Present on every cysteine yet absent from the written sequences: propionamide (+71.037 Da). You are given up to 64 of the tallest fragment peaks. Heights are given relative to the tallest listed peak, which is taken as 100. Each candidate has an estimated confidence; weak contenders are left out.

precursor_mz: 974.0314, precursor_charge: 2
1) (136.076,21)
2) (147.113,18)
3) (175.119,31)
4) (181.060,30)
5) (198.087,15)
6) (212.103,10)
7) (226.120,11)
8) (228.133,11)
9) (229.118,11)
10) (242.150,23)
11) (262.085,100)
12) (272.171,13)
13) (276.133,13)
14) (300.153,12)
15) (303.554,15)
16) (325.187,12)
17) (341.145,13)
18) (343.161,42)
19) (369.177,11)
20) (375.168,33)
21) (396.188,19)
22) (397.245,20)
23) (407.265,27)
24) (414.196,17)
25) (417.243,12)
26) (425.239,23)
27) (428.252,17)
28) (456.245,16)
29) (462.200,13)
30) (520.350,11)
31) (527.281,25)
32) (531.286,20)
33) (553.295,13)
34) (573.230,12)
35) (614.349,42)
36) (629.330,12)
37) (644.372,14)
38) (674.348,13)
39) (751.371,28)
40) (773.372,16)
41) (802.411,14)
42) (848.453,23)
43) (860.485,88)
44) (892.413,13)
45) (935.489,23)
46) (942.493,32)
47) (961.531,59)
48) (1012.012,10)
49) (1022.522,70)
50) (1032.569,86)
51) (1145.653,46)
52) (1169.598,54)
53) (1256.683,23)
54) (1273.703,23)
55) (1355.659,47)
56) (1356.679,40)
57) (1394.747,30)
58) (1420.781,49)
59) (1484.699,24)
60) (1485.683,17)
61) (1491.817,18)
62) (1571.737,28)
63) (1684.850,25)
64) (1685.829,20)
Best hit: GGLDLAFQLATPNEIFIK (almost certain, 99%)
Modifications: none; Molecular formula: C91H143N21O26; Calculated monoisotopic mass: 1946.0513 Da; Precursor error: -1.6 ppm; Cleavages seen: 12 of 17; Taxon: Bos taurus; Observed mass: 1946.048 Da; Residues the ladder does not order: G1-L3, P12-E14, F16-I17
Assignments: 147.113 [y1 +K], 407.265 [y3 +FI], 520.350 [y4 +I], 860.485 [y7 +PNE], 961.531 [y8 +T], 1032.569 [y9 +A], 1145.653 [y10 +L], 1273.703 [y11 +Q], 1420.781 [y12 +F], 1491.817 [y13 +A], 228.133 [b3 +GGL], 343.161 [b4 +D], 456.245 [b5 +L], 527.281 [b6 +A], 674.348 [b7 +F], 802.411 [b8 +Q], 1256.683 [y11-NH3], 428.252 [a5], 300.153 [int(DLA)], 341.145 [int(PNE)]

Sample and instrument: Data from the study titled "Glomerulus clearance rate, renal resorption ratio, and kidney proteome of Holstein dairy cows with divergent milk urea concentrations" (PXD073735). The sample was taken from Bos taurus. Sample details: strain: German Holstein; material: kidney cortex and medulla; medium: total mixed ration, 15% crude protein. Proteins were proteolysed with trypsin. Spectra were acquired on Q Exactive HF.